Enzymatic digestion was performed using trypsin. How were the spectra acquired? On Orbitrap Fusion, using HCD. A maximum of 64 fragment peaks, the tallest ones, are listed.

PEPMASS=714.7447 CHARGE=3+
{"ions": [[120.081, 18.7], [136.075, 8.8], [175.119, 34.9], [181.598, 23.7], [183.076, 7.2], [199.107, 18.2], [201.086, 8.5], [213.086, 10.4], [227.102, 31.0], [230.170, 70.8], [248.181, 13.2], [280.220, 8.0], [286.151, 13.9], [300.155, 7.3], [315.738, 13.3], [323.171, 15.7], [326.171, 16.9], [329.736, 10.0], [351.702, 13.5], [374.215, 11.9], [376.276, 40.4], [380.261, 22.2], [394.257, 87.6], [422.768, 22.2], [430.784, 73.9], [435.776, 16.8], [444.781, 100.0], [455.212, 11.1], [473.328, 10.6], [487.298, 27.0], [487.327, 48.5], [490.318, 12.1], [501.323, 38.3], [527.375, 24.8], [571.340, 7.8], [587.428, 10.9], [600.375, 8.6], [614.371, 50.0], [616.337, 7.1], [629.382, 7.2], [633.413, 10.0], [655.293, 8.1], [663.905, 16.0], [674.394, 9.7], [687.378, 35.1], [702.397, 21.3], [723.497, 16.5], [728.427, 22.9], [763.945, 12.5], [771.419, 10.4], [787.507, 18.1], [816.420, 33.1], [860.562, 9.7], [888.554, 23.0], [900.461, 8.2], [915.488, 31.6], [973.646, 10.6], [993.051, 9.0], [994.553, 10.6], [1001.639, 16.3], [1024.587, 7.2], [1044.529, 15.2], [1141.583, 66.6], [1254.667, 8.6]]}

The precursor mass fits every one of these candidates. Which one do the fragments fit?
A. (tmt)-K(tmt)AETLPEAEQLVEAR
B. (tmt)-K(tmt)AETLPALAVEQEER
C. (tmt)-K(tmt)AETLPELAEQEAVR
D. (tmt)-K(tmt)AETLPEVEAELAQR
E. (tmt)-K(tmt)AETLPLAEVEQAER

D, i.e. (tmt)-K(tmt)AETLPEVEAELAQR. b and y ions matched to peaks: 14 for A, 12 for B, 14 for C, 22 for D and 12 for E.

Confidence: very strong
Labelled peaks: b4++ (444.781); b3++ (394.257); cleaved tag (230.170); y10 (1141.583); b7++ (614.371); b5++ (501.323); y6 (687.378); y1 (175.119); y7 (816.420); y8 (915.488); internal PE (227.102); y4 (487.298); b4 (888.554); b9++ (728.427); internal PE-CO (199.107); b3 (787.507); internal PEV (326.171); b4-H2O++ (435.776); b5 (1001.639); b8++ (663.905); y9 (1044.529); y2-NH3 (286.151); b10++ (763.945); y3 (374.215); internal PEVE (455.212); b1 (587.428); a5 (973.646); b2++ (329.736); a4 (860.562); y11 (1254.667); internal AE (201.086); internal PEVEAE (655.293); internal VEA (300.155); internal AE-H2O (183.076); y5 (616.337)